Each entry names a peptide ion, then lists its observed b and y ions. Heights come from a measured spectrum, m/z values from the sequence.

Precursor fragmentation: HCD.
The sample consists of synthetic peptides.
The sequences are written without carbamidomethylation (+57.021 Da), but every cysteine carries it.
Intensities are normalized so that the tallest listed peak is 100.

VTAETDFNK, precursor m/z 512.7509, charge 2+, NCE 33
(147.113,10) "y1"
(201.123,46) "b2"
(261.156,31) "y2"
(401.203,2) "b4"
(408.224,21) "y3"
(523.251,12) "y4"
(624.299,36) "y5"
(753.341,36) "y6"
(824.378,100) "y7"
(925.426,49) "y8"

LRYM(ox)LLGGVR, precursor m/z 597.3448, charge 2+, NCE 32
(175.119,100) "y1"
(270.192,36) "b2"
(274.187,4) "y2"
(331.209,6) "y3"
(388.230,39) "y4"
(432.244,2) "b7^2+"
(433.256,5) "b3"
(460.755,3) "b8^2+"
(462.752,7) "y8^2+"
(501.314,34) "y5"
(540.803,6) "y9^2+"
(614.398,39) "y6"
(693.375,7) "b5"
(761.434,12) "y7"
(806.459,13) "b6"
(863.481,9) "b7"
(920.502,19) "b8"
(924.497,35) "y8"
(1019.571,17) "b9"

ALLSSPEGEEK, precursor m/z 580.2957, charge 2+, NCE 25
(147.113,6) "y1"
(185.128,67) "b2"
(276.155,4) "y2"
(298.213,26) "b3"
(385.245,10) "b4"
(388.177,5) "y7^2+"
(462.219,3) "y4"
(472.277,4) "b5"
(488.235,34) "y9^2+"
(544.777,5) "y10^2+"
(688.315,47) "y6"
(775.347,42) "y7"
(862.379,100) "y8"
(975.463,79) "y9"